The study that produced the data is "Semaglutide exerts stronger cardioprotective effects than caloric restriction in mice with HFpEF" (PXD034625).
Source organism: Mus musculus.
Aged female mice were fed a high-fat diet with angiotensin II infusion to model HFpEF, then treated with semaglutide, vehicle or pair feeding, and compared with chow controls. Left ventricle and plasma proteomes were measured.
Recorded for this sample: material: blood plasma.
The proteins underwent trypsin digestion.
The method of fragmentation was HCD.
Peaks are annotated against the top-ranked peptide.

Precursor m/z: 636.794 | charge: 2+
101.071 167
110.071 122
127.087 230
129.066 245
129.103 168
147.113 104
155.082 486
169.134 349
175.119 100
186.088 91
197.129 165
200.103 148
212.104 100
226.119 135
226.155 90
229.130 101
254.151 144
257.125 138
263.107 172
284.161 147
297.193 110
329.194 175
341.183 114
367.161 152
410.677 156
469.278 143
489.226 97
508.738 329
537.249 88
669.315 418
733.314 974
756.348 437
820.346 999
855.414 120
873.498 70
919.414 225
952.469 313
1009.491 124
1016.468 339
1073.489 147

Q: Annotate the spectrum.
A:
175.12	y1
329.19	y3
489.23	y4
733.31	y6
367.16	y6^2
820.35	y7
410.68	y7^2
919.41	y8
1016.47	y9
508.74	y9^2
1073.49	y10
537.25	y10^2
129.07	b2
200.10	b3
257.13	b4
669.32	y6-CH4SO
756.35	y7-CH4SO
855.41	y8-CH4SO
952.47	y9-CH4SO
1009.49	y10-CH4SO
101.07	a2
229.13	a4
127.09	internal-GP-CO
155.08	internal-GP
169.13	internal-PV-CO
197.13	internal-PV
226.12	internal-AGP
254.15	internal-GPV
284.16	internal-PVS
341.18	internal-GPVS

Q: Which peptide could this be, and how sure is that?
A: GAAGPVSPM[+15.9949]C[+57.0215]PGR (confidence 90%); GAAGPVSP[+15.9949]MC[+57.0215]PGR (confidence 10%)
Same sequence; the site is what is uncertain.

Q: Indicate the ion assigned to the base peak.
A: The peak at m/z 820.346 comes from y7, that is, the last 7 residues (SPMCPGR), charge 1+.

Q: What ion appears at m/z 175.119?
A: The signal at m/z 175.119 is annotated y1: the last residue (R), charge 1+.

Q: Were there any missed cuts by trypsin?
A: None.